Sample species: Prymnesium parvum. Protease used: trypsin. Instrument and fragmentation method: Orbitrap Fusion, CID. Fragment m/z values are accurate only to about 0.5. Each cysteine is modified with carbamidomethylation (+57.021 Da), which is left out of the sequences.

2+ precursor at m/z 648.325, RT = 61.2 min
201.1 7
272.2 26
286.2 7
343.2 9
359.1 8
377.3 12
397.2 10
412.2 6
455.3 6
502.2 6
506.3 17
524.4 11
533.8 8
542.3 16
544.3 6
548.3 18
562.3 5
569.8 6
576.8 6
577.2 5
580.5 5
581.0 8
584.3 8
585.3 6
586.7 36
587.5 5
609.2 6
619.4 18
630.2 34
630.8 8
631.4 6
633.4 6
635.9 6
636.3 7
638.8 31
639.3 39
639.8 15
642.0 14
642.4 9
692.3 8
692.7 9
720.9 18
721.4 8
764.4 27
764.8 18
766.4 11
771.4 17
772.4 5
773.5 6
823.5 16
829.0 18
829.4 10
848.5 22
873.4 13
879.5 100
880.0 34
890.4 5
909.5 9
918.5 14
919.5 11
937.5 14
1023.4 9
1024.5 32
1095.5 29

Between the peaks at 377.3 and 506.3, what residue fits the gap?
Gap: 129.0 | Match: glutamate (E) | Residue mass: 129.0

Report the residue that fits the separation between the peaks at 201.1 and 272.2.
The two peaks differ by 71.1; this matches alanine (A), residue mass 71.0.

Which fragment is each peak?
y3 377.3, y4 506.3, y5 619.4, y6 766.4, y7 823.5, y7^2 412.2, y8 937.5, y9 1024.5, y10 1095.5, y10^2 548.3, b2 201.1, b3 272.2, b5-18 455.3, b8-17 773.5, a6 502.2, prec-18^2 639.3

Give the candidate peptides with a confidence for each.
  SLASNGFIETEK, probability 0.99

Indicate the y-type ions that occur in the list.
y3, y4, y5, y6, y7, y8, y9 and y10.